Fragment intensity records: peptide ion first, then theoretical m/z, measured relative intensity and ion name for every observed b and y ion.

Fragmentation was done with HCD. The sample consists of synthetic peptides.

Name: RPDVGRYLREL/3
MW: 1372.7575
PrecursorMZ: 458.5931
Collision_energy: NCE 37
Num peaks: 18
132.102 110 y1
254.161 110 b2
341.193 210 b6++
369.188 889 b3
417.246 210 y3
422.725 100 b7++
425.251 20 y6++
453.761 40 y7++
468.257 100 b4
479.267 160 b8++
503.296 999 y8++
525.278 140 b5
530.330 210 y4
557.317 10 b9++
560.809 130 y9++
609.336 579 y10++
693.393 320 y5
957.526 10 b8

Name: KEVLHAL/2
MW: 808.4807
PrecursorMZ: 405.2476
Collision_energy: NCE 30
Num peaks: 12
132.102 771 y1
203.139 544 y2
258.145 123 b2
304.182 999 b5++
339.700 368 b6++
340.198 859 y3
357.213 70 b3
453.282 281 y4
470.297 193 b4
552.350 368 y5
607.356 421 b5
681.393 771 y6

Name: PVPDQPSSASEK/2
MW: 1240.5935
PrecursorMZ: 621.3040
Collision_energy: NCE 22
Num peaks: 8
197.128 230 b2
409.208 10 b4
523.243 999 y10++
537.267 20 b5
572.778 20 y11++
705.341 40 y7
833.400 20 y8
1045.480 330 y10

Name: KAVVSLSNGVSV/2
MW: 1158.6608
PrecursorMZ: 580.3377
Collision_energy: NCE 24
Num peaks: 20
118.086 60 y1
205.118 949 y2
299.208 60 b3
304.187 10 y3
398.276 160 b4
428.748 150 b9++
475.251 10 y5
478.282 90 b10++
485.308 30 b5
521.798 220 b11++
562.283 40 y6
598.392 90 b6
675.367 20 y7
685.424 40 b7
762.399 60 y8
799.467 40 b8
856.489 340 b9
861.468 30 y9
955.557 999 b10
1042.589 80 b11

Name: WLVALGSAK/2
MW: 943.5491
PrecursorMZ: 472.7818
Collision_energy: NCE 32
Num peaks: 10
147.113 100 y1
218.150 100 y2
300.171 350 b2
305.182 120 y3
362.203 290 y4
399.239 40 b3
475.287 290 y5
546.325 500 y6
645.393 999 y7
758.477 380 y8